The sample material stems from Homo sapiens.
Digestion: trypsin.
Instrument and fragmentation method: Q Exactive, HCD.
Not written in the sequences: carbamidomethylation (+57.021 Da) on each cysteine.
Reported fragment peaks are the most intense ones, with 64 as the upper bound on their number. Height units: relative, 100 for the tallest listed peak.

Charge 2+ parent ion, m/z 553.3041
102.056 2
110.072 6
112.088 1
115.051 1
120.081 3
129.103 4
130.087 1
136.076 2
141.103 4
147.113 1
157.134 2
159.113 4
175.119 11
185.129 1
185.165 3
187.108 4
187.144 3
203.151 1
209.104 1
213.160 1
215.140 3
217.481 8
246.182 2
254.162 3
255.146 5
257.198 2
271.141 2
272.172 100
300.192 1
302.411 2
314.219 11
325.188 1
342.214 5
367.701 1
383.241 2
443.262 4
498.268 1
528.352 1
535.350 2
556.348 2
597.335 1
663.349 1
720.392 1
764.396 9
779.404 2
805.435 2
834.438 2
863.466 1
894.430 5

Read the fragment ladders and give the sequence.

A precursor at m/z 553.3041 with charge 2+ means a neutral mass of 1104.594 Da.

Here is the y series, read from the C-terminus and starting from water plus a proton (19.018):
y1 175.119: +156.101 = R
y2 272.172: +97.053 = P
y(n) 663.349: +391.177 = an unresolved gap
y(n) 764.396: +101.047 = T
y(n) 863.466: +99.070 = V
Delta mass, final y ion to intact peptide (MH+): 242.13 = perhaps E + L/I, or K + N (order unknown)

The b ions, taken from the N-terminus, build up from a proton (1.007):
b(n) 342.214: +341.207 = an unresolved gap
b(n) 443.262: +101.048 = T
b(n) 556.348: +113.086 = L/I
b(n) 834.438: +278.090 = perhaps D + Y, or F + M, or M + M(+15.99) (order unknown)
Beyond the last b ion, up to the whole peptide (MH+, less water): 253.15 = perhaps P + R (order unknown)

Result: [242.13]VTL[278.090]PR, incomplete where a mass is shown. L stands for leucine or isoleucine, which have the same mass.

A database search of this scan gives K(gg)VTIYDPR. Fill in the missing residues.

242.13 = K(gg) (calculated 242.138)
278.090 = YD (calculated 278.090)
Whole peptide: calculated 1104.593 Da, measured 1104.594.

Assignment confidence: 0.99
Annotated peaks:
m/z 112.088: imm. R-NH3
m/z 136.076: imm. Y
m/z 175.119: y1+
m/z 187.144: int TI-CO
m/z 215.140: int TI
m/z 254.162: y2-H2O+
m/z 255.146: y2-NH3+
m/z 272.172: y2+
m/z 314.219: a2+
m/z 325.188: b2-NH3+
m/z 342.214: b2+
m/z 443.262: b3+
m/z 528.352: a4+
m/z 556.348: b4+
m/z 663.349: y5+
m/z 764.396: y6+
m/z 834.438: b6+
m/z 863.466: y7+